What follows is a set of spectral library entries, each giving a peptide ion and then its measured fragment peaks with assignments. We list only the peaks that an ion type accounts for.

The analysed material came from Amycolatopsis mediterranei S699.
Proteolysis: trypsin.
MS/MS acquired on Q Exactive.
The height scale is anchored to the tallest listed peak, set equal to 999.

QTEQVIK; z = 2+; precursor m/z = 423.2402
72.081	311	imm V
74.061	70	imm T
84.045	124	imm E-H2O
84.081	174	imm K-NH3
86.097	999	imm L/I
101.071	317	a1
102.055	137	imm E
129.102	225	y1-H2O
130.086	214	y1-NH3
147.113	427	y1
200.139	272	internal QV-CO
213.087	62	b2-NH3
228.134	77	internal QV
240.098	55	internal EQ-H2O
258.108	55	internal EQ
260.197	140	y2
359.156	55	b3
359.264	67	y3
414.233	393	precursor-H2O++
469.202	131	b4-H2O
470.188	73	b4-NH3
470.296	30	y4-NH3
487.324	49	y4
568.273	144	b5-H2O
569.256	29	b5-NH3
598.359	63	y5-H2O
616.368	89	y5
How sure: 99%

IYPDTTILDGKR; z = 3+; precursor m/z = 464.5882
136.076	999	imm Y
175.119	248	y1
185.092	132	internal PD-CO
187.144	60	internal TI-CO
213.087	220	internal PD
215.138	72	internal TI
249.159	613	a2
277.153	102	b2
296.124	40	internal PDT-H2O
314.134	112	internal PDT
360.235	278	y3
372.540	45	y10+++
415.182	80	internal PDTT
452.264	34	y8++
475.262	170	y4
509.780	35	y9++
528.269	34	internal PDTTI
549.300	69	y10-H2O++
558.305	187	y10++
588.344	288	y5
701.423	156	y6
802.478	150	y7
903.532	198	y8
1018.551	178	y9
How sure: 99%

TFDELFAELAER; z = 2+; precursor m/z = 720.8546
120.081	107	imm F
175.119	266	y1
221.128	999	a2
245.076	170	internal DE
249.124	192	b2
358.159	83	internal DEL
364.150	273	b3
375.194	63	y3
488.281	77	y4
493.195	84	b4
617.321	95	y5
688.362	440	y6
835.427	781	y7
948.505	289	y8
1077.552	89	y9
1192.585	492	y10
How sure: 99%

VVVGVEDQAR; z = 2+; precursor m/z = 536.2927
84.045	31	imm E-H2O
101.071	25	imm Q
102.055	23	imm E
129.102	153	internal VG-CO
157.097	100	internal VG
171.149	999	a2
175.119	118	y1
199.144	721	b2
201.122	13	internal VE-CO
229.116	13	internal VE
244.092	37	internal DQ
246.155	27	y2
256.165	89	internal VVG
298.211	29	b3
327.237	30	a4
355.233	65	b4
359.176	27	y6++
374.213	216	y3
437.221	36	y8++
489.240	162	y4
600.267	31	y5-H2O
618.283	339	y5
717.353	156	y6
757.341	29	y7-NH3
774.372	871	y7
856.420	14	y8-NH3
873.440	836	y8
972.509	50	y9
How sure: 99%